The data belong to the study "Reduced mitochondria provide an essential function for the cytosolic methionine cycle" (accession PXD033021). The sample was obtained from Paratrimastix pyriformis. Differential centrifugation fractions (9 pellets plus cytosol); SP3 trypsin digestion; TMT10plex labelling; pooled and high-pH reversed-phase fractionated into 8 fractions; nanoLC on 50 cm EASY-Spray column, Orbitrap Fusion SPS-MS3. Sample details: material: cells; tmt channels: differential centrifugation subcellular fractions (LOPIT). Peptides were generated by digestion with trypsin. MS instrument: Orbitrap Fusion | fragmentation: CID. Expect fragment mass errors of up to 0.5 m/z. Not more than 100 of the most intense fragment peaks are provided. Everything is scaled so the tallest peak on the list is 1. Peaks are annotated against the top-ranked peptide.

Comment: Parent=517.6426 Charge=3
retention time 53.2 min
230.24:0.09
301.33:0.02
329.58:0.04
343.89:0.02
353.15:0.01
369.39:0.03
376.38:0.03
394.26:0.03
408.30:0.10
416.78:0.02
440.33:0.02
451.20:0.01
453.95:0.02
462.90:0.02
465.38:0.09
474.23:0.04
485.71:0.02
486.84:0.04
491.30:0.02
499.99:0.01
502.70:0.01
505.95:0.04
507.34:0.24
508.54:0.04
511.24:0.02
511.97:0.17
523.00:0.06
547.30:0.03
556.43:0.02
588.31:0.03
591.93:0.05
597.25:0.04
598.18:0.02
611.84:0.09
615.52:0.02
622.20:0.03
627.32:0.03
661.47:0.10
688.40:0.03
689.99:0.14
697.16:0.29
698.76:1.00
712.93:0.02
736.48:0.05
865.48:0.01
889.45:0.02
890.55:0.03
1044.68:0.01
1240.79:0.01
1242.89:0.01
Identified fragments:
y1 +K(tmt)	376.38
y2 +M	507.34
y4 +ND	736.48
y5 +E	865.48
y6²⁺ +K(tmt)	611.84
b2²⁺ +(tmt)-VK(tmt)	343.89
b4²⁺ +EN	465.38
b5 +D	1044.68
b5²⁺	523.00
b6²⁺ +M	588.31
b3²⁺ or y6³⁺	408.30
parent-H2O³⁺	511.97
y2+i	508.54
Peptide: (tmt)-VK(tmt)ENDMK(tmt)
P(correct): 99%
Mods: a TMT 6/10/11-plex tag on the N-terminus, a TMT 6/10/11-plex tag on K2 and a TMT 6/10/11-plex tag on K7; Chemical formula: C59[13C]12H122N13[15N]3O19S; Theoretical neutral mass: 1549.9106 Da; Mass error: -3.0 ppm; Matched intensity: 28%; Taxon: Paratrimastix pyriformis; Residues the ladder does not order: none